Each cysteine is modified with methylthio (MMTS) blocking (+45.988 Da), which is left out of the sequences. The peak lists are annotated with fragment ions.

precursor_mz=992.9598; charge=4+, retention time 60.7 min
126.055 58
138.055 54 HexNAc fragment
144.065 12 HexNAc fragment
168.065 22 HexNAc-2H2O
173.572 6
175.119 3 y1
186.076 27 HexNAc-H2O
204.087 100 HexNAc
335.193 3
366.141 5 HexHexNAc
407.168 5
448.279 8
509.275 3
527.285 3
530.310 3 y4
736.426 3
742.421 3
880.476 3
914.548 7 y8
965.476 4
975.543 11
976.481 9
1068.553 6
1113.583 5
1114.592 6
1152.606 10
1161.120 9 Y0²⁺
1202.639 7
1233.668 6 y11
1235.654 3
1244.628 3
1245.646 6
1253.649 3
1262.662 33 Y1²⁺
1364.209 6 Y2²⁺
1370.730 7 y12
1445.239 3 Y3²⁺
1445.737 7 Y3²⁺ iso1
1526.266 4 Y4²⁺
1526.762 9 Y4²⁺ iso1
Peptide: LFQPNHTIHGFDLASINIQR, glycosylated (about 1648 Da of glycan, composition uncertain), 0.90
Measured neutral mass: 3967.810 Da

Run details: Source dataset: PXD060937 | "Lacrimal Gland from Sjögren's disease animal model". Organism: Mus musculus. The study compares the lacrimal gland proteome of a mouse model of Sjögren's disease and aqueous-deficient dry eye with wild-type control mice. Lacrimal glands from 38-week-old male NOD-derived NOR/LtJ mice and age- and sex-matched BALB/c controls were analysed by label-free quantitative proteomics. Sample conditions: material: lacrimal gland; strain: NOR/LtJ (NOD-derived); health: Sjögren's disease model (dry eye); time: 38 weeks of age; extract: urea lysate, S-Trap tryptic digest. Enzymatic digestion was performed using trypsin. Data were collected with HCD fragmentation on Orbitrap Fusion ETD.